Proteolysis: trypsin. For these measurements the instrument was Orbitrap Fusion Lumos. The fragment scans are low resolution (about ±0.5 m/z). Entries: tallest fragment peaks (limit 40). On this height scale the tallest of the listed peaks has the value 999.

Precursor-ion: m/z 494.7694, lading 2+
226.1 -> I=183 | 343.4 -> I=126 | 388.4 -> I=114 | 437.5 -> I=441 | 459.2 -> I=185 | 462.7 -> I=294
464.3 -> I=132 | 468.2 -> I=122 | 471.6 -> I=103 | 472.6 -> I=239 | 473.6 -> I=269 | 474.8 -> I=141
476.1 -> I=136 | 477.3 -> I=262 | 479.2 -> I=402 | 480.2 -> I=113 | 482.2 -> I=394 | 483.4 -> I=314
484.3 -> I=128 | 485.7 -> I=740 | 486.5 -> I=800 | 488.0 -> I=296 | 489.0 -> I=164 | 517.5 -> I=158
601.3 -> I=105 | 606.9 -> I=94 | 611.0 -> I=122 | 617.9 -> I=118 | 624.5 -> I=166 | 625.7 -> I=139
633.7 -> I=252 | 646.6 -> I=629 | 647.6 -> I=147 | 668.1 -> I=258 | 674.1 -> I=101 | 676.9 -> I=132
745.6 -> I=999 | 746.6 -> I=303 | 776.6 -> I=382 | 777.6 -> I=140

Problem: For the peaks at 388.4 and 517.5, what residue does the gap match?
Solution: Gap: 129.1 | Match: glutamate (E) | Residue mass: 129.0

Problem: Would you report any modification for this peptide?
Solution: The answer is no.

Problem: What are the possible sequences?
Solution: DKVEEIAGK
Confidence: 99%
Runners-up: none in contention

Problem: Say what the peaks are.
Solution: 388.4 -> y4, 517.5 -> y5, 646.6 -> y6, 745.6 -> y7, 437.5 -> y8^2, 343.4 -> b3, 601.3 -> b5, 485.7 -> prec-H2O^2, 647.6 -> y6 13C, 746.6 -> y7 13C

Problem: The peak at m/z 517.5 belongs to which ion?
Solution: The signal at m/z 517.5 is annotated y5: the last 5 residues (EIAGK), charge 1+.

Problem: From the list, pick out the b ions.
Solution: b3 and b5.

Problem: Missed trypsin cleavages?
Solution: 1 missed: after K2.